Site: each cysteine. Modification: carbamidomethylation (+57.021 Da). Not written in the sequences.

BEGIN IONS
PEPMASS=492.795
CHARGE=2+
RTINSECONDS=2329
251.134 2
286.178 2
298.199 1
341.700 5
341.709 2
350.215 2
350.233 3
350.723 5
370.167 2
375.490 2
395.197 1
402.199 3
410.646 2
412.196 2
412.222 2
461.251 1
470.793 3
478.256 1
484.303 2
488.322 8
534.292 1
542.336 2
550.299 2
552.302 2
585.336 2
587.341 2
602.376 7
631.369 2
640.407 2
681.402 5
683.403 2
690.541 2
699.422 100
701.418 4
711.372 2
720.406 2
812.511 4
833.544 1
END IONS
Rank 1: TAIPNLSLR - fairly confident
Modified residues: none | Calculated monoisotopic mass: 983.5764 Da | Explained intensity: 71% | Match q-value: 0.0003 | Protein: Peroxidase 70 (PER70, Q9FMI7) | Protein positions: 95-103 | Order not fixed by the main ion series: T1-A2, L6-R9
Ion assignments:
m/z 488.322: y4
m/z 602.376: y5
m/z 699.422: y6
m/z 350.215: y6 2+
m/z 812.511: y7
m/z 286.178: b3
m/z 585.336: y5-NH3
m/z 681.402: y6-H2O
m/z 341.700: y6-NH3 2+
m/z 412.222: internal PNLS

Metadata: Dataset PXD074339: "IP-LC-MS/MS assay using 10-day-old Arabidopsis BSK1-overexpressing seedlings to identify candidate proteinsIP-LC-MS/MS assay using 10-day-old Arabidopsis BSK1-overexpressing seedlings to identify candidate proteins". The origin of the sample is Arabidopsis thaliana. Sample details: material: seedlings; time: 10 days; extract: anti-GFP immunoprecipitation. Enzyme used for proteolysis: trypsin. Acquisition details: instrument timsTOF Pro, fragmentation CID.